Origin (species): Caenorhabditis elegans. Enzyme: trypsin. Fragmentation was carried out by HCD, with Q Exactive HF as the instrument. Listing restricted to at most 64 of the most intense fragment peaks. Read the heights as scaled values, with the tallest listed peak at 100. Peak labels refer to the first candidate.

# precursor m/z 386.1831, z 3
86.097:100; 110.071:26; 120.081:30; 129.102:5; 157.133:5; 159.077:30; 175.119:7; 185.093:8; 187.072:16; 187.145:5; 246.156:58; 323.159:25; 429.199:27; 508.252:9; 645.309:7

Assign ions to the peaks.
* 86.097 = L/I immonium
* 110.071 = H immonium
* 120.081 = F immonium
* 159.077 = a2
* 175.119 = y1
* 187.072 = b2
* 246.156 = y2
* 323.159 = y5^2+
* 429.199 = y7^2+
* 508.252 = y4
* 645.309 = y5

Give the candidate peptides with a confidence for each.
DAIPDHFDAR
Chance of being right: 99%

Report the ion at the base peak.
The ion L/I immonium accounts for m/z 86.097: the immonium ion of leucine or isoleucine.

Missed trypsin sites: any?
None present.